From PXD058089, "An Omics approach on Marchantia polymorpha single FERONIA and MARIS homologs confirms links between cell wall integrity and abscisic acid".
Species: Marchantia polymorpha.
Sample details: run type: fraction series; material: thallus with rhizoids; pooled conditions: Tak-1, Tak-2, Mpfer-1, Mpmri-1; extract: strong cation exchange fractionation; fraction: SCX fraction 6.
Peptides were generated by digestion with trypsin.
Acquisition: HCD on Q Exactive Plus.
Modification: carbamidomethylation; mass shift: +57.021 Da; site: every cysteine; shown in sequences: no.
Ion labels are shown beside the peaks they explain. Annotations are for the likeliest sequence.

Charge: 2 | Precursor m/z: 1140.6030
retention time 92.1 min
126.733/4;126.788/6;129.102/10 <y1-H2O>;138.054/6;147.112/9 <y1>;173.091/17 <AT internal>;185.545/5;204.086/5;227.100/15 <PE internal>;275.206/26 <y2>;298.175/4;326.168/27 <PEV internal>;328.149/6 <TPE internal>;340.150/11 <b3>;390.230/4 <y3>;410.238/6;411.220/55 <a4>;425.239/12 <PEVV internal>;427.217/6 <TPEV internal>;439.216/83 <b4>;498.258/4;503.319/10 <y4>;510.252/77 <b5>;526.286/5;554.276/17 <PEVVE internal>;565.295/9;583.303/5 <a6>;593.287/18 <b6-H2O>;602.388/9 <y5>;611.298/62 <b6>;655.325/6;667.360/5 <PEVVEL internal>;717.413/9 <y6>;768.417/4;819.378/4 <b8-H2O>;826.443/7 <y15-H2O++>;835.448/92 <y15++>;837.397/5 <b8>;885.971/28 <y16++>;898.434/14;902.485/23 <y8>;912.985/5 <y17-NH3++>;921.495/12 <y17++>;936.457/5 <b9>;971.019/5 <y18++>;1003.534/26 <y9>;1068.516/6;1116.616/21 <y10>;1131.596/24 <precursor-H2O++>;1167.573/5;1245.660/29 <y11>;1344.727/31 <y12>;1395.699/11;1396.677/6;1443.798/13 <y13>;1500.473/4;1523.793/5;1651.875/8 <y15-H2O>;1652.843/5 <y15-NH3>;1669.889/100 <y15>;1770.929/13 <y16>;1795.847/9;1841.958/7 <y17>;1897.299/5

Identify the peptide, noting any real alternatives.
(-17.03)-QLDVATPEVVELTGQDVLDKK
Certainty: near certain, 99%

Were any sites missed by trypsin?
The number of missed sites is 1: after K20.

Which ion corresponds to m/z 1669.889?
m/z 1669.889 = y15; the last 15 residues (PEVVELTGQDVLDKK), charge 1+.